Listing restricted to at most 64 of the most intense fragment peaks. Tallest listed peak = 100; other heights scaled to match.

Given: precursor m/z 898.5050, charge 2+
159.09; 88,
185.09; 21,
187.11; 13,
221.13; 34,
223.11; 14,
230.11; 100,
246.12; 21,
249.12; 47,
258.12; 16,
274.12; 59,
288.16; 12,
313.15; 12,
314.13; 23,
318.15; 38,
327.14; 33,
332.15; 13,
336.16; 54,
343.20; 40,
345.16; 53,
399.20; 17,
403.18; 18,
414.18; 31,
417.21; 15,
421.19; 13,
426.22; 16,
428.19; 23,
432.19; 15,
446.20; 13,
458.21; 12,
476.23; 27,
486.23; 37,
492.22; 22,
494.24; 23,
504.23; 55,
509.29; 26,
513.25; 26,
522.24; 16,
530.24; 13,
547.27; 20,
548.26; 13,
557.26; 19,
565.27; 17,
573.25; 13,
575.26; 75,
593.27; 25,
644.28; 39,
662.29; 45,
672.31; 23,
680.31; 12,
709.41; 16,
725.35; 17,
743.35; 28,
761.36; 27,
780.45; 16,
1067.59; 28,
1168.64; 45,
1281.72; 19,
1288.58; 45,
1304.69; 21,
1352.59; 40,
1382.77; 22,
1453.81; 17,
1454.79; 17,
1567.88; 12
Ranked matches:
  TQLATLTSSLATVTQEK(+4) (confidence 0.99)
Calculated monoisotopic mass: 1794.9877 Da
Error: +4.3 ppm
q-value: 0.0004
Taxon: Homo sapiens
Residues whose order the peaks leave open: T1-Q2, S8-L10, T12-V13, T14-K17
Peak annotations: b2+ = 230.11, b3+ = 343.20, y4+ = 509.29, y6+ = 709.41, y7+ = 780.45, y10+ = 1067.59, y11+ = 1168.64, y12+ = 1281.72, y13+ = 1382.77, y14+ = 1453.81

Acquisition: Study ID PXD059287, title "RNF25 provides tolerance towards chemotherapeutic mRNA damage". The sample analysed here came from Homo sapiens. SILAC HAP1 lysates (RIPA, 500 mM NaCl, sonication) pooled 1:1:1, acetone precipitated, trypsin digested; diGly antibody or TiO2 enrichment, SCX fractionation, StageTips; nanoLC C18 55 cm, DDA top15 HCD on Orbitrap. Sample conditions: strain: HAP1; material: cells; dose: 5 µM; time: 4 hours; extract: diGly (ubiquitin remnant) peptide enrichment. The protein sample was treated with trypsin for digestion. Tandem mass spectra were obtained on Q Exactive Plus by means of HCD fragmentation.